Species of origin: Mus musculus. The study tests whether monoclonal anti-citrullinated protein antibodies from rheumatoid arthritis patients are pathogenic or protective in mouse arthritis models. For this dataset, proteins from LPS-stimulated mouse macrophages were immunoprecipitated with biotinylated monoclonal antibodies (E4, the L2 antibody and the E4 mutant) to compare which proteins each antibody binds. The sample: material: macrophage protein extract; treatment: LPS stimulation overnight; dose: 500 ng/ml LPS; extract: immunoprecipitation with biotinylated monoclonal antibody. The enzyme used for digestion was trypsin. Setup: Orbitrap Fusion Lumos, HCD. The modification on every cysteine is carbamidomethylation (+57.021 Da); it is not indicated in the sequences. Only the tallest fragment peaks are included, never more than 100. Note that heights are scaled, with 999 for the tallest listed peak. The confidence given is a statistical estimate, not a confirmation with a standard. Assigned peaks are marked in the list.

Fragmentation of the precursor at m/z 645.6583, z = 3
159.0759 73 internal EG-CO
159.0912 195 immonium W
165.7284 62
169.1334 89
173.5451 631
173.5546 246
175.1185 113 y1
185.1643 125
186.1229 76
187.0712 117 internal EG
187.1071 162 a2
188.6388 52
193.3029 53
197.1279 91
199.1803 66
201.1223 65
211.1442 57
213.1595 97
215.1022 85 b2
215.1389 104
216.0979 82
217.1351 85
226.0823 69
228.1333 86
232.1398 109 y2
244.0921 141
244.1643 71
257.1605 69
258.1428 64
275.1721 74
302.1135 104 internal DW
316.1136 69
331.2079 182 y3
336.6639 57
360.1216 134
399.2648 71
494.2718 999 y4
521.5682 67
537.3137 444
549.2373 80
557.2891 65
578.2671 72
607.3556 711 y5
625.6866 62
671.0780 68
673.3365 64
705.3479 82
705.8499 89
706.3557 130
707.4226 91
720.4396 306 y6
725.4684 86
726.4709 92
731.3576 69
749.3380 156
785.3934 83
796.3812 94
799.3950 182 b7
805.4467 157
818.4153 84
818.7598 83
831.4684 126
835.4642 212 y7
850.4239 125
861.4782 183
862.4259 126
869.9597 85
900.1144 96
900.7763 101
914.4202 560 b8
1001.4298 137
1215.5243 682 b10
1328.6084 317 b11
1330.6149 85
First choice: DVEREGLDWDLIYVGR (99%)
PTMs: none; Mass error: -0.2 ppm; Share of listed intensity explained: 45%; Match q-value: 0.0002; Source protein: Procollagen galactosyltransferase 1 (Colgalt1, Q8K297); Residues the ladder does not order: D1-V2, E3-L7